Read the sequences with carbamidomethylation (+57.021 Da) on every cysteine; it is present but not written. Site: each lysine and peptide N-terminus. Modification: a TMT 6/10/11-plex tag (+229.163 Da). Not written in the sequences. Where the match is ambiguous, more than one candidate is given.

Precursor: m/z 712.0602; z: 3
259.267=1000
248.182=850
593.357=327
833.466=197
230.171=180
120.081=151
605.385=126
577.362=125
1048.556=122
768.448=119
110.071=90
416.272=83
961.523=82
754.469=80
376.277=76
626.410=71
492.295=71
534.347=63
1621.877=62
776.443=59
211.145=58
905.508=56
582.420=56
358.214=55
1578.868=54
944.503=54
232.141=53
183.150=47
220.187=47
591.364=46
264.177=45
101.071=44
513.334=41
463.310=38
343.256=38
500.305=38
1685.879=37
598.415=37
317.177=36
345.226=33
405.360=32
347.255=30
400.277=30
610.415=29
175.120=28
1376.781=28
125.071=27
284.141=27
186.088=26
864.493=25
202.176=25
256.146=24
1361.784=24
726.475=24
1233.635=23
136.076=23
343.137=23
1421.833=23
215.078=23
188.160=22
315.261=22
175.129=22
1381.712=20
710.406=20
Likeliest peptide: LGP(+15.99)LQFGQSQGGQVFLGR [likely]
Measured neutral mass: 2133.159 Da
Interpreted peaks:
175.120  y1
232.141  y2
345.226  y3
492.295  y4
591.364  y5
776.443  y7
833.466  y8
961.523  y9
1048.556  y10
1233.635  y12
343.256  b1
400.277  b2
626.410  b4
754.469  b5
944.503  y9-NH3
315.261  a1
598.415  a4
726.475  a5
101.071  immonium Q
120.081  immonium F
230.171  cleaved tag

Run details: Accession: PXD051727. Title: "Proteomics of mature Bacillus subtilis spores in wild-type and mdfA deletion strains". Derived from Bacillus subtilis PY79. Sample conditions: strain: PY79; material: mature spores; extract: high pH reversed-phase peptide fraction; fraction: 8. Proteins were cut into peptides with trypsin. The experiment used Orbitrap Fusion as its mass spectrometer.